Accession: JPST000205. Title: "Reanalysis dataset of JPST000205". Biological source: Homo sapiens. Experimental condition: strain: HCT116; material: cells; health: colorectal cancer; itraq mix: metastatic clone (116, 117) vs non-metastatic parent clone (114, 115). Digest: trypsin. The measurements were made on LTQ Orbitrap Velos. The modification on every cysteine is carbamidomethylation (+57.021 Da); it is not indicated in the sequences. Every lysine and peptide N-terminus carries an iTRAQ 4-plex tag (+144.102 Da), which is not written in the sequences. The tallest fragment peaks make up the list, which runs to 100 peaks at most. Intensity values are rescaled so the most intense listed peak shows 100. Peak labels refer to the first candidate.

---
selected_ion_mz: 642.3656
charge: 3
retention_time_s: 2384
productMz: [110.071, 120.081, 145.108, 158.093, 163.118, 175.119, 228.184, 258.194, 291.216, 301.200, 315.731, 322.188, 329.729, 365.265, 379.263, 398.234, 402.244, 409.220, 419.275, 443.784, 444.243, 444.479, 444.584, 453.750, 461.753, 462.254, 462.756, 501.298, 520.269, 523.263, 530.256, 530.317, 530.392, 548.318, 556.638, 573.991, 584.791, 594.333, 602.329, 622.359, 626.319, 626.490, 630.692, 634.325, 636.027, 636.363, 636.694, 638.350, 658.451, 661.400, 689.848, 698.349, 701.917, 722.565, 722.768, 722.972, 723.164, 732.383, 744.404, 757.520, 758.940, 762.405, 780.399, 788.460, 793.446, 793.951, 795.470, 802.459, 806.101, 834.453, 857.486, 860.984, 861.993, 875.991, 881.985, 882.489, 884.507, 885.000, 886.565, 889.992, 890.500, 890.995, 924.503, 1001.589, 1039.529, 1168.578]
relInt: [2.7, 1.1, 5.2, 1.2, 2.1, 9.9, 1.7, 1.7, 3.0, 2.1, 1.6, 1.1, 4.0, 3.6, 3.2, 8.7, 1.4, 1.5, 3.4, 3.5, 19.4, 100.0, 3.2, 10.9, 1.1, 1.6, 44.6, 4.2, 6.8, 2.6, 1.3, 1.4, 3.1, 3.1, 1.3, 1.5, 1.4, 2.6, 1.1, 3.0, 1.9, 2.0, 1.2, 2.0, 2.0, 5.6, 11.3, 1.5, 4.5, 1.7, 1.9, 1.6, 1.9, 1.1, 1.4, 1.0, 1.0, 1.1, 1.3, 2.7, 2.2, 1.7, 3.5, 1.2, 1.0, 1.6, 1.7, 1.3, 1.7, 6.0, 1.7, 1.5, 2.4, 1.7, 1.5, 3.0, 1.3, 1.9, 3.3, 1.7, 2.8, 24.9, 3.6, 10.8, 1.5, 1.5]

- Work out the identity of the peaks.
  175.119,y1 +R
322.188,y2 +F
409.220,y3 +S
523.263,y4 +N
398.234,y5 2+ +K
924.503,y6 +E
462.756,y6 2+
1039.529,y7 +D
520.269,y7 2+
1168.578,y8 +E
584.791,y8 2+
634.325,y9 2+ +V
698.349,y10 2+ +Q
834.453,y11 2+ +K
556.638,y11 3+
258.194,b1 +L
530.392,b2 +K
658.451,b3 +Q
329.729,b3 2+
757.520,b4 +V
379.263,b4 2+
886.565,b5 +E
443.784,b5 2+
1001.589,b6 +D
501.298,b6 2+
701.917,b8 2+ +EK
758.940,b9 2+ +N
802.459,b10 2+ +S
875.991,b11 2+ +F
158.093,y1-NH3
453.750,y6-H2O 2+
689.848,y10-NH3 2+
793.446,b10-H2O 2+
636.363,prec-H2O 3+
636.694,prec-NH3 3+
120.081,Imm-F
145.108,whole tag
793.951,b10-H2O 2+ 13C

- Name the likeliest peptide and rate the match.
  {"LKQVEDEKNSFR": 0.99}